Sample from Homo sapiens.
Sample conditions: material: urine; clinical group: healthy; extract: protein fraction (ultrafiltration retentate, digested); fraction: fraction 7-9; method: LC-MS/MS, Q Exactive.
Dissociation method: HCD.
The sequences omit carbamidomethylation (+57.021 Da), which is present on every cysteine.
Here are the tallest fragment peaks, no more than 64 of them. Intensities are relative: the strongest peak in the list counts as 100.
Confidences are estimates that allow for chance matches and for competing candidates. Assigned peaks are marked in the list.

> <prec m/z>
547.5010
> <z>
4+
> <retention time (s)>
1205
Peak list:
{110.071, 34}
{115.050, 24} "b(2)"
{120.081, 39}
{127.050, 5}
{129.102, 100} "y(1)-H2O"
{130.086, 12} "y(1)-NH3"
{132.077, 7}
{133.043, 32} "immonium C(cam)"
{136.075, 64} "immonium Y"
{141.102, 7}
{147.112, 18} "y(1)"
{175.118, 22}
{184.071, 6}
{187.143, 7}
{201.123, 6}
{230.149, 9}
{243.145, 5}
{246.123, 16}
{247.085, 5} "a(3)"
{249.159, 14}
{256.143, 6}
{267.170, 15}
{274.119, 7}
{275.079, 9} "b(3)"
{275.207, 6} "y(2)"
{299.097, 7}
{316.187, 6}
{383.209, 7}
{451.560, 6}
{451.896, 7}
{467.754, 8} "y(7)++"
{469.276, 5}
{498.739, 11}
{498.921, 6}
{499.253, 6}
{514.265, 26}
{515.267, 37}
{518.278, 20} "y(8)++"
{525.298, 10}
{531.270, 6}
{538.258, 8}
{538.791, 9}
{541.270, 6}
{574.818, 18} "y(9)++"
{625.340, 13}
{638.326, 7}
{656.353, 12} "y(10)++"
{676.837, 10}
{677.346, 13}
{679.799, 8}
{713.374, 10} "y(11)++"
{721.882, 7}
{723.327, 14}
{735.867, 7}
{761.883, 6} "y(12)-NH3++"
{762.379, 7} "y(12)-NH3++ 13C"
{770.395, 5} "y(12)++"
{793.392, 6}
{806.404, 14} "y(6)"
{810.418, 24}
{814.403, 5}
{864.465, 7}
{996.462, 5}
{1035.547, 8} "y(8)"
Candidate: GGCDGNSNNYLTKEECLKK
Confidence: 0.99
Lower-ranked matches: n/a
Modified residues: only the fixed ones
Monoisotopic mass: 2185.9732 Da
Precursor mass error: +0.8 ppm
Share of listed intensity explained: 43%
Backbone bonds with an ion: 11 of 18
Stretches of unproven order: D4-S7, E14-L17